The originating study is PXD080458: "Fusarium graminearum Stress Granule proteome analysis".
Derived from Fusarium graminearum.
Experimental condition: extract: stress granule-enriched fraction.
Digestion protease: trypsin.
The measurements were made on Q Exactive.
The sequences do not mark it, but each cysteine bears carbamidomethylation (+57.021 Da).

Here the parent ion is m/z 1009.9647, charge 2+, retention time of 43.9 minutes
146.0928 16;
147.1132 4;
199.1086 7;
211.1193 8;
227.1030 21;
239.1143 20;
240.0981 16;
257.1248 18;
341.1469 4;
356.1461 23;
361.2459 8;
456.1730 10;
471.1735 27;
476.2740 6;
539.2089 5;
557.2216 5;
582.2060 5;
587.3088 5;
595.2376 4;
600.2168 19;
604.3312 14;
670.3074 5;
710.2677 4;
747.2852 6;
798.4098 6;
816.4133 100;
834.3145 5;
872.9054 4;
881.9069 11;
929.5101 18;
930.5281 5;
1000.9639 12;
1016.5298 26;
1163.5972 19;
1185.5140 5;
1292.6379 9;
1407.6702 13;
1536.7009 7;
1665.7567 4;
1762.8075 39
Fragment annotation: [(147.1132, "y1"), (361.2459, "y3"), (476.2740, "y4"), (604.3312, "y5"), (816.4133, "y7"), (1016.5298, "y9"), (1163.5972, "y10"), (1292.6379, "y11"), (1407.6702, "y12"), (1536.7009, "y13"), (1665.7567, "y14"), (1762.8075, "y15"), (881.9069, "y15(2+)"), (257.1248, "b2"), (587.3088, "y5-17"), (872.9054, "y15-18(2+)"), (239.1143, "b2-18"), (240.0981, "b2-17"), (595.2376, "b5-17"), (710.2677, "b6-17"), (1185.5140, "b10-18"), (1000.9639, "parent-18(2+)"), (199.1086, "internal PE-28"), (227.1030, "internal PE"), (341.1469, "internal PDQ"), (356.1461, "internal PEE"), (456.1730, "internal PDQD"), (471.1735, "internal PEED"), (557.2216, "internal PDQDT"), (600.2168, "internal PEEDE"), (670.3074, "internal PDQDTL"), (747.2852, "internal PEEDEF")]
Likeliest peptide: QQPEEDEFSLPDQDTLK
How sure: 0.99
Modified residues: none
Molecular formula: C86H131N21O35
Precursor error: +1.6 ppm
Share of listed intensity explained: 87%
Bond coverage: 12 of 16
Neutral mass: 2017.915 Da
Order not shown by the fragments: S9-L10, P11-D12, T15-L16